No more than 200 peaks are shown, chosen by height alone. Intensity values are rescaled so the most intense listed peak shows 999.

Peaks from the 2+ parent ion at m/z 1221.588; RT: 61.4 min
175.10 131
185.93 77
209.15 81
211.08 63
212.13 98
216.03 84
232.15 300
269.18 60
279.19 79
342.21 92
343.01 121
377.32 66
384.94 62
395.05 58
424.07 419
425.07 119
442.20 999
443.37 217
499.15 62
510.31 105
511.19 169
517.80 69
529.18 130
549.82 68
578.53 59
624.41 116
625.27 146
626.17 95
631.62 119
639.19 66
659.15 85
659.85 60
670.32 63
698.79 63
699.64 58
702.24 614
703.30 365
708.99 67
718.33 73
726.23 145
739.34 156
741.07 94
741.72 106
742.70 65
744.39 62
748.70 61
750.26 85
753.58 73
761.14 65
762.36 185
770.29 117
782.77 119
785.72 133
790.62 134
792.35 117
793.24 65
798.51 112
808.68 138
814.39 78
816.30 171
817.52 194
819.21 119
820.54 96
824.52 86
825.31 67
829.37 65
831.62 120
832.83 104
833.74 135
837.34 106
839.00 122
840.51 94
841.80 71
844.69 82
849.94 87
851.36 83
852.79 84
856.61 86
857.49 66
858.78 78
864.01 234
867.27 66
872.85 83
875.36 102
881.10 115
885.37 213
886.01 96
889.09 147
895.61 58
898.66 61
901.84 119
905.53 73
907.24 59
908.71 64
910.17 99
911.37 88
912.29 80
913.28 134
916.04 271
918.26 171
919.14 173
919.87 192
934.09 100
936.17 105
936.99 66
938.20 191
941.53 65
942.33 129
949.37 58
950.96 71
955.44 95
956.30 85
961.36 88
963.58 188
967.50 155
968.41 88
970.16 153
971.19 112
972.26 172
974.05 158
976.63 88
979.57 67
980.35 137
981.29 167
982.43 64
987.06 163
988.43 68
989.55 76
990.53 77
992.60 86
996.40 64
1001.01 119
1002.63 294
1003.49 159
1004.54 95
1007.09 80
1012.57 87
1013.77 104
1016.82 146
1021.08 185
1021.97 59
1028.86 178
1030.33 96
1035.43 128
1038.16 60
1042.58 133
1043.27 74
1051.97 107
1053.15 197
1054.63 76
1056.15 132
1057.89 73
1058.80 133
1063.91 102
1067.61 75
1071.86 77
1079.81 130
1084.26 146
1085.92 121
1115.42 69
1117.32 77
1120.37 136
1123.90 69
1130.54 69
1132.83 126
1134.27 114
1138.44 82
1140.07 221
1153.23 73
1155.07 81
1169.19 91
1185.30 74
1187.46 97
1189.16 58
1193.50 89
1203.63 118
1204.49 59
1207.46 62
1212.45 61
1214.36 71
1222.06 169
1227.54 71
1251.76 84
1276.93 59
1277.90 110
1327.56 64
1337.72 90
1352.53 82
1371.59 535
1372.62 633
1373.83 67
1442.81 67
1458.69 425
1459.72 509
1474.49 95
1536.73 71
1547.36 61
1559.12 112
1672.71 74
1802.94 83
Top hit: ILDNGQEDVSPSGQWNPYPLGR
Probability: 99%
Calculated mass: 2441.1612 Da | Bond coverage: 13 of 21 | Protein's organism: Homo sapiens | Cleavage: one end was not made by the enzyme
Assignments: 175.10: y1, 232.15: y2, 442.20: y4, 702.24: y6, 816.30: y7, 1002.63: y8, 1130.54: y9, 1187.46: y10, 1371.59: y12, 1458.69: y13, 1672.71: y15, 342.21: b3, 770.29: b7, 885.37: b8, 424.07: y4-H2O, 209.15: b2-H2O, 624.41: b6-NH3, 867.27: b8-H2O, 967.50: b9-NH3, 1054.63: b10-NH3, 1227.54: a12, 425.07: y4-H2O iso1, 443.37: y4 iso1, 703.30: y6 iso1, 968.41: b9-NH3 iso1, 1003.49: y8 iso1

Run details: This one is from Homo sapiens. Recorded for this sample: strain: HEK293T; material: cells; treatment: biotin; extract: streptavidin pull-down of biotinylated proteins. Protein cleavage by trypsin. Instrument: Orbitrap Fusion, HCD. Expect fragment mass errors of up to 0.5 m/z.